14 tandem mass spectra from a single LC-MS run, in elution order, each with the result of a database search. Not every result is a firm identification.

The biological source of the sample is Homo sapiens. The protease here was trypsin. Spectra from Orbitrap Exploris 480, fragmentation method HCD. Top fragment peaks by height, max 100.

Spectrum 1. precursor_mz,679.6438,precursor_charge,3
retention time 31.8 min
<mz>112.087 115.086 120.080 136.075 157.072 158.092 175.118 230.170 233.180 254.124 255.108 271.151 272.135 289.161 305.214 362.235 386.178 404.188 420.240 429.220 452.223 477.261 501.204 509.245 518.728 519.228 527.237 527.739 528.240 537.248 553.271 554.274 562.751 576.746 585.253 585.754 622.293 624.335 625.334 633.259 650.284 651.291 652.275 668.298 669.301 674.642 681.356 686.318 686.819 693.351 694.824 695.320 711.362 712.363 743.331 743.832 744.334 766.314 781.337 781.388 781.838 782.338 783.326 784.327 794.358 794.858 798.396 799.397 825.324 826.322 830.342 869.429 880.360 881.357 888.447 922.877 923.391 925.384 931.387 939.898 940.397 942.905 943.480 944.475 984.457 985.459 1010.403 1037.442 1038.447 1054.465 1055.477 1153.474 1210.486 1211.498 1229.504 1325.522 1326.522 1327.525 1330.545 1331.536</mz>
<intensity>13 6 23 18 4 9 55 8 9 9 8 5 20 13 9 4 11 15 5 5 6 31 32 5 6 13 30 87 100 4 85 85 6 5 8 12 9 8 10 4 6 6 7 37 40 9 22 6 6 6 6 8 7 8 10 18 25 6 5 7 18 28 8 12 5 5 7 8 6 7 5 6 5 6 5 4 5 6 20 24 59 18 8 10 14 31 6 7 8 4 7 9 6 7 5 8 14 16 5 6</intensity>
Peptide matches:
1. (tmtpro)-GDFSSAN(deam)NRDN(deam)TYNR, probability 95%
Formula: C77[13C]7H126N24[15N]2O33 | Cleavages seen: 13 of 14 | Measured neutral mass: 2035.910 Da
Matched peaks:
ion	m/z
y1+	175.118
y2+	289.161
y3+	452.223
y4+	553.271
y5+	668.298
y6+	783.326
y8++	527.237
b1+	362.235
b2+	477.261
b3+	624.335
b4+	711.362
b5+	798.396
b6+	869.429
b7+	984.457
y1-NH3+	158.092
y2-H2O+	271.151
y2-NH3+	272.135
y5-H2O+	650.284
y8-NH3++	518.728
b4-H2O+	693.351
b14-NH3++	923.391
int(N(deam)NR)	386.178
int(N(deam)NRD)	501.204
imm R-NH3	112.087
imm F	120.080
imm Y	136.075
whole tag	305.214

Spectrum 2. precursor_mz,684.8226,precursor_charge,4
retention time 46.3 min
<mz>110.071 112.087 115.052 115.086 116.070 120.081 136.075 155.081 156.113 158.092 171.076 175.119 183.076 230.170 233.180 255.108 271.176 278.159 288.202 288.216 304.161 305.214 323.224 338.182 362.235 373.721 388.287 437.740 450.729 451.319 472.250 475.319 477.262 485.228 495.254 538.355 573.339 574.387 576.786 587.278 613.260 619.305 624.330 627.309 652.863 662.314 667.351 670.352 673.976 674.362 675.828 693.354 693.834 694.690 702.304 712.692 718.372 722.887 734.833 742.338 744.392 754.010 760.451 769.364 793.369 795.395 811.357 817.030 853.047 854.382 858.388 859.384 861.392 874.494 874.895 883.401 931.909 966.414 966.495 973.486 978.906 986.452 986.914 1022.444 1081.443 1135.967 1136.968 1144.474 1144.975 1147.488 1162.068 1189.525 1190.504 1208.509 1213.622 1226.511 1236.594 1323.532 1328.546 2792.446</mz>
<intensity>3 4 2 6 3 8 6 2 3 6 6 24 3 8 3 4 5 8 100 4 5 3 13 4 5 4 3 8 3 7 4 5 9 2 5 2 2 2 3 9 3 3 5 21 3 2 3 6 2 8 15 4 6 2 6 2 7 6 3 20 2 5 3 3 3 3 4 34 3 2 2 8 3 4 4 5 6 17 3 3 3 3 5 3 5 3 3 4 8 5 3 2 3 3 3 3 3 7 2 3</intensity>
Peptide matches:
1. (tmtpro)-GDFSSANNRDN(deam)TYN(deam)RVSEDLR, probability 65%
2. (tmtpro)-GDFSSANN(deam)RDNTYN(deam)RVSEDLR, probability 20%
3. (tmtpro)-GDFSSAN(deam)NRDNTYN(deam)RVSEDLR, probability 10%
The peaks do not settle the modification site.
Measured neutral mass: 2735.261 Da
Matched peaks under the best match:
ion	m/z
y1+	175.119
y2+	288.202
y5+	619.305
y6+	718.372
y7++	437.740
y8++	495.254
y9++	576.786
y19+++	754.010
b1+	362.235
b2+	477.262
b3+	624.330
b9++	627.309
b11++	742.338
b14++	931.909
b19+++	817.030
y1-NH3+	158.092
y2-NH3+	271.176
b4-H2O+	693.354
b9-NH3+	1236.594
int(RVSE)	472.250
imm R-NH3	112.087
imm F	120.081
imm Y	136.075
whole tag	305.214

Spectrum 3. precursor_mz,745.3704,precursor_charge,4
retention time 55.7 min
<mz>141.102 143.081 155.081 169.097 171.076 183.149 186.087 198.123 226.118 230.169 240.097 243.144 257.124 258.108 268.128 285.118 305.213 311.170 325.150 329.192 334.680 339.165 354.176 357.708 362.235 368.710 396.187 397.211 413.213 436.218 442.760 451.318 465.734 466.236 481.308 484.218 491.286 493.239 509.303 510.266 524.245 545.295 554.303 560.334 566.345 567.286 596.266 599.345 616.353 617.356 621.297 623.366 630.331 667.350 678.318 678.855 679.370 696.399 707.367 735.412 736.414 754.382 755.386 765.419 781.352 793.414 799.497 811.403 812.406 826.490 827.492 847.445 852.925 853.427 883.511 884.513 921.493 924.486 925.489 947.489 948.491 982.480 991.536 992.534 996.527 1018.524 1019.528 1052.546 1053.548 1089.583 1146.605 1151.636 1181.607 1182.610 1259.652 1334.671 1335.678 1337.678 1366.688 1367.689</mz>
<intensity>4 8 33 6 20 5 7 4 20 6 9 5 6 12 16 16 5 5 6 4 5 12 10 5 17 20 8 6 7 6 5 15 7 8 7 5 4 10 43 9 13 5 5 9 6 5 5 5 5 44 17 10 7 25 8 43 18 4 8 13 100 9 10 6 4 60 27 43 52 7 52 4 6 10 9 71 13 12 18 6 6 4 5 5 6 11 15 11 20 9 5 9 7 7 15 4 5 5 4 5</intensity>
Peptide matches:
1. (tmtpro)-GFP(ox)GNPGAP(ox)GSP(ox)GPAGQQGAIGSP(ox)GPAGPR, probability 35%
Measured neutral mass: 2977.452 Da
Matched peaks:
ion	m/z
y3+	329.192
y6+	554.303
y7+	667.350
y8+	754.382
y9+	811.403
y10+	924.486
y12+	1052.546
b1+	362.235
b2+	509.303
b4+	679.370
b5+	793.414
b7+	947.489
b8+	1018.524
a2+	481.308
a5+	765.419
int(PGA)	226.118
int(P(ox)GS-H2O)	240.097
int(AGQ)	257.124
int(P(ox)GS)	258.108
int(P(ox)GP)	268.128
int(P(ox)GN)	285.118
int(PGAP(ox))	339.165
int(PAGQ)	354.176
int(PGAP(ox)G)	396.187
int(P(ox)GPAGP)	493.239
int(P(ox)GPAGQ)	524.245
whole tag	305.213
b7+ isotope	948.491

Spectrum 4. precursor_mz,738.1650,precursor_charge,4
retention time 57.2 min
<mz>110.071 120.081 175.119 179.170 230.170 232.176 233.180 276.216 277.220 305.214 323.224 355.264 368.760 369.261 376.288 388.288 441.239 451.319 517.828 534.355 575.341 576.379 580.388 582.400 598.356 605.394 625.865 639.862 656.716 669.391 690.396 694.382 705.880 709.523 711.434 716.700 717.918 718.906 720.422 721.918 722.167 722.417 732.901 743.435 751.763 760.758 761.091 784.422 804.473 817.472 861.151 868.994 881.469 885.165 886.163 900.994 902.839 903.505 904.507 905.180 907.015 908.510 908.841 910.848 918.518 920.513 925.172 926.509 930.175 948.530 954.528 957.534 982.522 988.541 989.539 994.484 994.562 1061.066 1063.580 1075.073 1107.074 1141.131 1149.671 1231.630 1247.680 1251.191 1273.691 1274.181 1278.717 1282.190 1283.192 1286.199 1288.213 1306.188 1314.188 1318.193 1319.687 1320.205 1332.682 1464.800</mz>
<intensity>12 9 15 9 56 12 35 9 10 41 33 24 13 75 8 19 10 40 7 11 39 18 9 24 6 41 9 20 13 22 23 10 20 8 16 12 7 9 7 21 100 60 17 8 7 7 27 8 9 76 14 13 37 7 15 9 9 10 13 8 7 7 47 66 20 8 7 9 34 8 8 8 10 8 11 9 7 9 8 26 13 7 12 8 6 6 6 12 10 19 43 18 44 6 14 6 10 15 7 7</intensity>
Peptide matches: unassigned
Measured neutral mass: 2948.631 Da

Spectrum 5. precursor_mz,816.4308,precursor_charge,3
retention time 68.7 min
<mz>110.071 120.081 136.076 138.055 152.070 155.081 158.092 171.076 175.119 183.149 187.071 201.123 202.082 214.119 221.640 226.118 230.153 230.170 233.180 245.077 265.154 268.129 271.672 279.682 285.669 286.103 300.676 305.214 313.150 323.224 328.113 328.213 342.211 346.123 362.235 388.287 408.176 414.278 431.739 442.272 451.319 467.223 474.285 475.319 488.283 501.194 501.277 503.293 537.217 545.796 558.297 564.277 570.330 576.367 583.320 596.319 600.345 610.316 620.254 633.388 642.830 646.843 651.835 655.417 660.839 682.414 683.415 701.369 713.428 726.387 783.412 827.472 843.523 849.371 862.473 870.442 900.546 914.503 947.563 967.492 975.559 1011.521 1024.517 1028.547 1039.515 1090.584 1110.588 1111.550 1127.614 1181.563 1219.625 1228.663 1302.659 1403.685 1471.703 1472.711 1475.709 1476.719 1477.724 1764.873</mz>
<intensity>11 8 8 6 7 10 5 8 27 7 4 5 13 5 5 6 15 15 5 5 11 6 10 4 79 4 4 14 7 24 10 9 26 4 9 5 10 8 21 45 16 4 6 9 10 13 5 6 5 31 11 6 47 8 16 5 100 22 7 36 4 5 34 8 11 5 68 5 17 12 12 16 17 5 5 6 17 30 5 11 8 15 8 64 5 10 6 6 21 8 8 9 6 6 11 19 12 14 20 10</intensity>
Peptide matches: unknown
Measured neutral mass: 2446.271 Da

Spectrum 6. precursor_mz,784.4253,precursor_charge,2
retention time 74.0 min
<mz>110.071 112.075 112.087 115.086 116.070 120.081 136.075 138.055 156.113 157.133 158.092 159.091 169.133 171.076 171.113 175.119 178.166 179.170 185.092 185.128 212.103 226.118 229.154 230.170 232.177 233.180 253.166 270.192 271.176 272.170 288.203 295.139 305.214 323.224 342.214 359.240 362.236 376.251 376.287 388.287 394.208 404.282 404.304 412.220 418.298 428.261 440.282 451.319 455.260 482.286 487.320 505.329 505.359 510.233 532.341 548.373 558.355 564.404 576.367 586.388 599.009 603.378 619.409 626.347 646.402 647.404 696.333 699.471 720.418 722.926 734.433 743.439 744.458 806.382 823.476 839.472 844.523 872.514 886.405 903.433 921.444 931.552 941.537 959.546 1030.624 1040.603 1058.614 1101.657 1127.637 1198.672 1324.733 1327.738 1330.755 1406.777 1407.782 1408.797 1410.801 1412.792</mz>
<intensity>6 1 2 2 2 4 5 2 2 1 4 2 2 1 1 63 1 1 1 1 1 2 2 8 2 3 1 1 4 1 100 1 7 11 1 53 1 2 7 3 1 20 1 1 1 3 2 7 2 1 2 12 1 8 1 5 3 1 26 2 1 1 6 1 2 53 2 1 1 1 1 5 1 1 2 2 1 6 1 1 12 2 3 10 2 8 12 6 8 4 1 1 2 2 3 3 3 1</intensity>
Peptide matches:
1. (tmtpro)-VTAAPQSVC(triox)ALR, probability 90%
Formula: C59[13C]7H115N17[15N]2O22S | Cleavages seen: 11 of 11 | Measured neutral mass: 1566.836 Da
Matched peaks:
ion	m/z
y1+	175.119
y2+	288.203
y3+	359.240
y4+	510.233
y6+	696.333
y8+	921.444
b1+	404.282
b2+	505.329
b3+	576.367
b4+	647.404
b5+	744.458
b6+	872.514
b7+	959.546
b8+	1058.614
y1-NH3+	158.092
y2-H2O+	270.192
y2-NH3+	271.176
y3-NH3+	342.214
y7-H2O+	806.382
y8-H2O+	903.433
b2-H2O+	487.320
b3-H2O+	558.355
b7-H2O+	941.537
b8-H2O+	1040.603
a1+	376.287
a3+	548.373
a4+	619.409
a6+	844.523
a7+	931.552
a8+	1030.624
int(AL-CO)	157.133
int(AL)	185.128
int(PQ)	226.118
int(PQSV)	412.220
imm R-NH3	112.087
whole tag	305.214

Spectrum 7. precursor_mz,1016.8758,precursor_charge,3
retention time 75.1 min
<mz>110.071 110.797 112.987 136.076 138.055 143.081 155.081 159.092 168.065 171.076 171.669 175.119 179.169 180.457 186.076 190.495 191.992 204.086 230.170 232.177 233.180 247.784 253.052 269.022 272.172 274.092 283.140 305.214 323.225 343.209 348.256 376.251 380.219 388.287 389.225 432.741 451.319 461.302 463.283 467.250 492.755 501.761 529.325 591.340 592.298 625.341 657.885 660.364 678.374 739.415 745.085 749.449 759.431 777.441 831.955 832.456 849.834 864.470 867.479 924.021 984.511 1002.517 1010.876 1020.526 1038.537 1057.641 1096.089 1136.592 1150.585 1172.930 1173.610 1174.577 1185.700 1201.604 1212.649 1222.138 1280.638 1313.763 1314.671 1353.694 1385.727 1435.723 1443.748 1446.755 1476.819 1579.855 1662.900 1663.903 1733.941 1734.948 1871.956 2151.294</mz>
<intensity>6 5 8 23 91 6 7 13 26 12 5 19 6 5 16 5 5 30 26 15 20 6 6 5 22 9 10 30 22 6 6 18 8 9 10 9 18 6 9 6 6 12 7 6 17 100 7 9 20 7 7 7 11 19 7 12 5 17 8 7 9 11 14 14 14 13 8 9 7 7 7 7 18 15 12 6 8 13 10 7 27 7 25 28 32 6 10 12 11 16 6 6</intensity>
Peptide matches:
1. (tmtpro)-ASQSVSSSYLAWYQQK(tmtpro)PGQAPR isolated at M+1, probability 99%
Formula: C124[13C]14H213N33[15N]4O40 | Cleavages seen: 18 of 21 | Measured neutral mass: 3047.606 Da (M+1 peak)
Matched peaks:
ion	m/z
y1+	175.119
y2+	272.172
y3+	343.209
y6+	625.341
y7+	1057.641
y7++	529.325
y8+	1185.700
y9+	1313.763
y10+	1476.819
y11+	1662.900
y11++	831.955
y12+	1733.941
y12++	867.479
y13++	924.021
b1+	376.251
b2+	463.283
b3+	591.340
b4+	678.374
b5+	777.441
b6+	864.470
b8+	1038.537
b9+	1201.604
b11+	1385.727
b4-H2O+	660.364
b5-H2O+	759.431
b8-H2O+	1020.526
a1+	348.256
a5+	749.449
a9+	1173.610
precursor-NH3+++	1010.876
int(PG)	155.081
int(PGQ)	283.140
imm Y	136.076
imm W	159.092
whole tag	305.214
y11++ isotope	832.456
y11+ isotope	1663.903
y12+ isotope	1734.948

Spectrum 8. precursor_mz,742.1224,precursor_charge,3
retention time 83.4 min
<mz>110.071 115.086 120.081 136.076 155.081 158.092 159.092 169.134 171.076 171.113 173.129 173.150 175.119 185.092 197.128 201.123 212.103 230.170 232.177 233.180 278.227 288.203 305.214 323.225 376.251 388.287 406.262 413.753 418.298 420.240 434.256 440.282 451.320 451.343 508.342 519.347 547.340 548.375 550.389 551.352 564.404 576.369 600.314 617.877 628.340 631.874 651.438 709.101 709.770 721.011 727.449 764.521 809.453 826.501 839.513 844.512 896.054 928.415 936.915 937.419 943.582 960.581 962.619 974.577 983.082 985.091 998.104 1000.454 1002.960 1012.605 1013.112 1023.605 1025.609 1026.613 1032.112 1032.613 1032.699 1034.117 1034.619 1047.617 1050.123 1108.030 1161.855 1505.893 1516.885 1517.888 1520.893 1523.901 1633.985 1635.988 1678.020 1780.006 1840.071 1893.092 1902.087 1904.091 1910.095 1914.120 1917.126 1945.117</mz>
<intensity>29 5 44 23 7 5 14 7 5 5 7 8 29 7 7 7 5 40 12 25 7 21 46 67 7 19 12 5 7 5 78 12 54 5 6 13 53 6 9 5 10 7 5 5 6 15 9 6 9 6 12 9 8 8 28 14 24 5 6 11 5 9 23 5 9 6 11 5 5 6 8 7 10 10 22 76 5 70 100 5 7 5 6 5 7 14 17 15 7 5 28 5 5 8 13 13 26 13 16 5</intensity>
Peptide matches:
1. (tmtpro)-EIPVTVYRPTLTK(tmtpro)V, probability 99%
Formula: C91[13C]14H176N20[15N]4O27 | Cleavages seen: 8 of 13 | Measured neutral mass: 2223.345 Da
Matched peaks:
ion	m/z
y2+	550.389
y3+	651.438
y4+	764.521
y6+	962.619
y12+	1678.020
y12++	839.513
y13++	896.054
b1+	434.256
b2+	547.340
b5+	844.512
b6+	943.582
b8++	631.874
y7-NH3++	551.352
b5-H2O+	826.501
a1+	406.262
a2+	519.347
imm Y	136.076
whole tag	305.214

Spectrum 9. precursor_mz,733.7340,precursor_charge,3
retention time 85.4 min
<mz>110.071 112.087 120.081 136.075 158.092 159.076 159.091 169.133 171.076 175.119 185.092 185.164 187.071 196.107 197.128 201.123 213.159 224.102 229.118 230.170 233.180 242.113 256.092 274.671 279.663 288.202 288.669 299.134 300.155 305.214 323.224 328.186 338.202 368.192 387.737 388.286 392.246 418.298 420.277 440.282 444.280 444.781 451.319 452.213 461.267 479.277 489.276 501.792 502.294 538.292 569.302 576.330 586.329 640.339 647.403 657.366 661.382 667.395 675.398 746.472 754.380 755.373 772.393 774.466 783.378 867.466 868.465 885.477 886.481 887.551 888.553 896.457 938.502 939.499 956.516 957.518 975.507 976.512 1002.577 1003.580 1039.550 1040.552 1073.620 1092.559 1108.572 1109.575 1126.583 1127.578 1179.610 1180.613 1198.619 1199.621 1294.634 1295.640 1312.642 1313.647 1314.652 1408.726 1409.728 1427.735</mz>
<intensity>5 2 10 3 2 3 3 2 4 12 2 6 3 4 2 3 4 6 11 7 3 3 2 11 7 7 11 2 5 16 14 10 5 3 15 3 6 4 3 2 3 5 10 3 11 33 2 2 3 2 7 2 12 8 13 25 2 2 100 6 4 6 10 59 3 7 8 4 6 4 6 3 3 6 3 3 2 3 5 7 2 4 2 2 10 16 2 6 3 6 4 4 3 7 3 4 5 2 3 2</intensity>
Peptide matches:
1. (tmtpro)-SSPVVIDAST(-h2o)AIDAPSNLR, probability 65%
2. (tmtpro)-SSPVVIDAS(-h2o)TAIDAPSNLR, probability 20%
The peaks do not settle the modification site.
Measured neutral mass: 2198.180 Da
Matched peaks under the best match:
ion	m/z
y1+	175.119
y2+	288.202
y4+	489.276
y5+	586.329
y6+	657.366
y7+	772.393
y8+	885.477
y9+	956.516
y10+	1039.550
y11+	1126.583
y13+	1312.642
b1+	392.246
b2+	479.277
b3+	576.330
b4+	675.398
b5+	774.466
b6+	887.551
b7+	1002.577
b8+	1073.620
y1-NH3+	158.092
y5-NH3+	569.302
y6-NH3+	640.339
y7-H2O+	754.380
y7-NH3+	755.373
y8-H2O+	867.466
y9-H2O+	938.502
y11-H2O+	1108.572
y12-H2O+	1179.610
y13-H2O+	1294.634
b2-H2O+	461.267
a4+	647.403
a5+	746.472
int(AS)	159.076
int(PV-CO)	169.133
int(ST(-h2o))	171.076
int(SP)	185.092
int(VI-CO)	185.164
int(DA)	187.071
int(PV)	197.128
int(ID-CO)	201.123
int(VI)	213.159
int(AST(-h2o)-H2O)	224.102
int(ID)	229.118
int(AST(-h2o))	242.113
int(PSN)	299.134
int(IDA)	300.155
int(VID)	328.186
imm R-NH3	112.087
whole tag	305.214
y8-H2O+ isotope	868.465
y9+ isotope	957.518
b7+ isotope	1003.580

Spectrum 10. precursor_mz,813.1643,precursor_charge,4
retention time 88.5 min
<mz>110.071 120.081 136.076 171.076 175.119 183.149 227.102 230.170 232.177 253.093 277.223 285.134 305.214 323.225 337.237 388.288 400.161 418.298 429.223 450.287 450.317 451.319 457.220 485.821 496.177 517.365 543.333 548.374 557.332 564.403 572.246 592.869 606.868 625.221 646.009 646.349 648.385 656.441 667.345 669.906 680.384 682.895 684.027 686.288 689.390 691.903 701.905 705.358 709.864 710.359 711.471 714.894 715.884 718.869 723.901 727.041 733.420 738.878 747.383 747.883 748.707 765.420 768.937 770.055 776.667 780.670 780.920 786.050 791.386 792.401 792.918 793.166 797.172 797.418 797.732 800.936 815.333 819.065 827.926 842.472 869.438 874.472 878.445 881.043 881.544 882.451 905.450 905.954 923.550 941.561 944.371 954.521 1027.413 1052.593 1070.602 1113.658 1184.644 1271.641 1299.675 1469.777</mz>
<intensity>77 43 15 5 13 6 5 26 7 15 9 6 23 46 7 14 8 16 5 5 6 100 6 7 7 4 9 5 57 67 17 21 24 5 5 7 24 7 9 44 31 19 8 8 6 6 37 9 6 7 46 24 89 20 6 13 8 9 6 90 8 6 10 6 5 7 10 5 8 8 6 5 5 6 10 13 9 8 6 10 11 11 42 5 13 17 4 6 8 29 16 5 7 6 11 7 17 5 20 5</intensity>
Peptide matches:
1. (tmtpro)-LVRPEVDVMC(triox)TAFHDNEETFLK(tmtpro), probability 85%
Formula: C130[13C]14H227N31[15N]4O45S2 | Cleavages seen: 17 of 21 | Measured neutral mass: 3248.628 Da
Matched peaks:
ion	m/z
y1+	451.319
y2+	564.403
y3+	711.471
y5+	941.561
y6+	1070.602
y7+	1184.644
y8+	1299.675
y9++	718.869
y10++	792.401
y11++	827.926
y12++	878.445
b1+	418.298
b2+	517.365
b3++	337.237
b5++	450.287
b7+	1113.658
b7++	557.332
b8++	606.868
b10++	747.883
y5-H2O+	923.550
y6-H2O+	1052.593
y9-H2O++	709.864
y9-NH3++	710.359
y12-H2O++	869.438
b3-NH3+	656.441
b5-H2O+	881.544
b10-H2O++	738.878
int(PE)	227.102
int(HD)	253.093
int(FH)	285.134
int(FHD)	400.161
int(TAFH)	457.220
int(HDNE)	496.177
imm H	110.071
imm F	120.081
whole tag	305.214

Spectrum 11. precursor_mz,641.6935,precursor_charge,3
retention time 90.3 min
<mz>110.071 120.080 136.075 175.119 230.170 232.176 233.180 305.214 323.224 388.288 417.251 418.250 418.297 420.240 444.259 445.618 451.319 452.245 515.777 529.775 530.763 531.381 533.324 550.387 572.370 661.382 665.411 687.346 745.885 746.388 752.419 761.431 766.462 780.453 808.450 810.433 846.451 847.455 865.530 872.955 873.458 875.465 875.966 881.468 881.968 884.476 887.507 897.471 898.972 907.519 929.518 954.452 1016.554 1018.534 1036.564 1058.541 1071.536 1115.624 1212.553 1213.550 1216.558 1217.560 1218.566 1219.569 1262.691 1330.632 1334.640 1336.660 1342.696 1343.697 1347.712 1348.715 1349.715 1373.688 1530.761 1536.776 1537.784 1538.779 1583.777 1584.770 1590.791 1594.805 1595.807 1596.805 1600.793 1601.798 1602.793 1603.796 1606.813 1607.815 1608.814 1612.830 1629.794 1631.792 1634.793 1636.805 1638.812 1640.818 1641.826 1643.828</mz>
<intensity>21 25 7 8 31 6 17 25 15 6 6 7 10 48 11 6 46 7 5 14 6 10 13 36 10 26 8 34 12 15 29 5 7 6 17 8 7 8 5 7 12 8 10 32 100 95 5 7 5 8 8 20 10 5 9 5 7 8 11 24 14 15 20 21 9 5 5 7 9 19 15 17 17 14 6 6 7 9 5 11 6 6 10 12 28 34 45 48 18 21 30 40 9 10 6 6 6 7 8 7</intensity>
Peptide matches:
1. (tmtpro)-DLQFVEVTDVK(tmtpro) with a sodium ion in place of a proton (+21.982 Da); the site is not settled, probability 90%
Measured neutral mass: 1922.059 Da
Matched peaks:
ion	m/z
y1+	451.319
y2+	550.387
y3+	665.411
y4+	766.462
y5+	865.530
y6+	1016.554
y7+	1115.624
y8+	1262.691
y10++	752.419
b1+	420.240
b2+	533.324
b3+	661.382
b4+	808.450
b5+	907.519
b6+	1058.541
b9+	1373.688
a4+	780.453
imm F	120.080
whole tag	305.214

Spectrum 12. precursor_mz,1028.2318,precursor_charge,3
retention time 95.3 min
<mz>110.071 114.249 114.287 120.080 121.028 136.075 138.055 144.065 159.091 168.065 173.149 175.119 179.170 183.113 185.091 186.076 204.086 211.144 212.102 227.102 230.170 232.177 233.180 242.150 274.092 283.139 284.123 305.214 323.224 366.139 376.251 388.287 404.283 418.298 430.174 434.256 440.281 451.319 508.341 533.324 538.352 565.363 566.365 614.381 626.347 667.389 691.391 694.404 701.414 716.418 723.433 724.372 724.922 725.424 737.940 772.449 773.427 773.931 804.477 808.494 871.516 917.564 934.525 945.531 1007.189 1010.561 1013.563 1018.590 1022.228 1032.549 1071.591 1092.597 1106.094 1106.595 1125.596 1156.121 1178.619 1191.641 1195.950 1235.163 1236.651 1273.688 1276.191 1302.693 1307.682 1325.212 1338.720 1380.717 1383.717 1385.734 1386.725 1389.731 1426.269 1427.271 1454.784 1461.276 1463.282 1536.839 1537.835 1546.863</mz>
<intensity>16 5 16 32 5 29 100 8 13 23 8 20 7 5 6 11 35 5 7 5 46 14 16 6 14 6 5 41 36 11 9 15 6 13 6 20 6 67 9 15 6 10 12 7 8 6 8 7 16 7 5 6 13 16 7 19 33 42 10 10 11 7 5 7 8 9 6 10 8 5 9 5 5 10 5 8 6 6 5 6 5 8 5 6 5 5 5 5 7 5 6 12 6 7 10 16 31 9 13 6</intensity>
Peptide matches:
1. (tmtpro)-EVTGIITQGARN(deam)FGSVQFVASYK(tmtpro) isolated at M+1, probability 65%
2. (tmtpro)-EVTGIITQ(deam)GARNFGSVQFVASYK(tmtpro) isolated at M+1, probability 25%
Measured neutral mass: 3081.674 Da (M+1 peak)
Matched peaks under the best match:
ion	m/z
y1+	451.319
y2+	614.381
y3+	701.414
y4+	772.449
y5+	871.516
y11+	1536.839
b1+	434.256
b2+	533.324
b4+	691.391
b5+	804.477
b6+	917.564
b12++	773.427
b17++	1032.549
b18++	1106.094
b22-NH3++	1307.682
precursor-NH3+++	1022.228
imm F	120.080
imm Y	136.075
whole tag	305.214
b12++ isotope	773.931
b18++ isotope	1106.595
y11+ isotope	1537.835

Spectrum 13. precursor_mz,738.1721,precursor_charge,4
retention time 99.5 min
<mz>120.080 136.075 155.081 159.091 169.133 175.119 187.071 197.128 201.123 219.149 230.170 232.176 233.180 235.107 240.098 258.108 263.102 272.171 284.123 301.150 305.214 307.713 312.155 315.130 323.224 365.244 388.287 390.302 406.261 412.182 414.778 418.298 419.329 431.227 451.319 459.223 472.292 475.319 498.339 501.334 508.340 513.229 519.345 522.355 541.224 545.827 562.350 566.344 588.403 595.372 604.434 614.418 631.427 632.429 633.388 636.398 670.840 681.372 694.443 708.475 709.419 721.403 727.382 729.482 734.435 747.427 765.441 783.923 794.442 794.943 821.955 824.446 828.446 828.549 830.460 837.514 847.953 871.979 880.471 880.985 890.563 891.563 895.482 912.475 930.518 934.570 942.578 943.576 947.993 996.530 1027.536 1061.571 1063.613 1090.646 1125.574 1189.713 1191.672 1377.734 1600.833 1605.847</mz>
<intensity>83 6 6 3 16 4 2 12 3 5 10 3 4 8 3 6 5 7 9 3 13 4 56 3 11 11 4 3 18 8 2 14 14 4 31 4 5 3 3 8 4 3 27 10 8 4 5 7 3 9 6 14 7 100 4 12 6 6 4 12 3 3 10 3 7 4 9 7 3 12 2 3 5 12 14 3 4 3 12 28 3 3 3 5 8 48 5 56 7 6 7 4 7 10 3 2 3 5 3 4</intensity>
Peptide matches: unassigned
Measured neutral mass: 2948.659 Da

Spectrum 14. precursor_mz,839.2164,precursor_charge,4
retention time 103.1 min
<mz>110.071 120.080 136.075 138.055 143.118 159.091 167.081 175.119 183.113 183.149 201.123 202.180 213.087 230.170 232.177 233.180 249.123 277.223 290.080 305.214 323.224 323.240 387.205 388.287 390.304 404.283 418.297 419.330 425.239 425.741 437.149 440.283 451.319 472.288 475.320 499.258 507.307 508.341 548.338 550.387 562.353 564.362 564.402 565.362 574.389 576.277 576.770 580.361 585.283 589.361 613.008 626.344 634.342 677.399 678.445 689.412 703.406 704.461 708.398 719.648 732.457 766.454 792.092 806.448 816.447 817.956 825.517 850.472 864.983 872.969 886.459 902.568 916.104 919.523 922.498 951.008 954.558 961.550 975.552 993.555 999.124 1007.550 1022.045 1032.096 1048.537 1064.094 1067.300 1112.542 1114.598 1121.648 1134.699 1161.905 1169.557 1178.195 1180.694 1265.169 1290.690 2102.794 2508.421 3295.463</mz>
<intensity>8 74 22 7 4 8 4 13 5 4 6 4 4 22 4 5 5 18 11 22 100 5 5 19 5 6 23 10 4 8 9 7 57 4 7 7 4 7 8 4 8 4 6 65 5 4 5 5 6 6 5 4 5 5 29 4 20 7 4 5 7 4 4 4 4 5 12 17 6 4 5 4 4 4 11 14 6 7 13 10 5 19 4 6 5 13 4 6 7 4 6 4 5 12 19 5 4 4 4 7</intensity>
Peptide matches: unknown
Measured neutral mass: 3352.836 Da